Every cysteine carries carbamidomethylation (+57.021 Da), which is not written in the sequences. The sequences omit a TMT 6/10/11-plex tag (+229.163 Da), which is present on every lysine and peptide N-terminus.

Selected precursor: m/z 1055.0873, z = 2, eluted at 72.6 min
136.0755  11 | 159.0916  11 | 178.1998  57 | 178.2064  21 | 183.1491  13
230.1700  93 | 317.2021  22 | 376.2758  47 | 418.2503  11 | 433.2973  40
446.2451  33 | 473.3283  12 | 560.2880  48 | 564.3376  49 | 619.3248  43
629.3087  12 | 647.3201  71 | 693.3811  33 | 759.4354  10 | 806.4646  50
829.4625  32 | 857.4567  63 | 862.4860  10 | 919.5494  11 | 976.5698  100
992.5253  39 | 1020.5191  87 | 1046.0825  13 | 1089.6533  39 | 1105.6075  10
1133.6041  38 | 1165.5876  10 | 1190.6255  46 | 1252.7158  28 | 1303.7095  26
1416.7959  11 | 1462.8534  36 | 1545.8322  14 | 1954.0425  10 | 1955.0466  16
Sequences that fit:
- SENSPLYIGILEMGK | 0.99
Chemical formula: C89[13C]8H159N19[15N]2O28S
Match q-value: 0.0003
Taxon: Mus musculus
Neutral mass: 2108.160 Da
Fragment ions: y7 at 976.5698, cleaved tag at 230.1700, b7 at 1020.5191, b4 at 647.3201, b6 at 857.4567, y5 at 806.4646, y3 at 564.3376, b3 at 560.2880, y1 at 376.2758, b9 at 1190.6255, a4 at 619.3248, y2 at 433.2973, a7 at 992.5253, y8 at 1089.6533, b8 at 1133.6041, y11 at 1462.8534, y4 at 693.3811, b2 at 446.2451, a6 at 829.4625, y9 at 1252.7158, b10 at 1303.7095, b1 at 317.2021, b12 at 1545.8322, p-H2O++ at 1046.0825, b4-H2O at 629.3087, Imm-Y at 136.0755, y6 at 919.5494, a2 at 418.2503, b11 at 1416.7959, a8 at 1105.6075

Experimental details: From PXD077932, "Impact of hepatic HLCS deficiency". Species sampled: Mus musculus. Recorded for this sample: run type: fraction series; material: liver; genotype: Hlcs floxed; time: 24 h fasted; tmt mix: eGFP-injected control and iCre-injected Hlcs liver knockout; fraction: 9. The digesting enzyme was trypsin. Instrument = Orbitrap Fusion Lumos; fragmentation = HCD.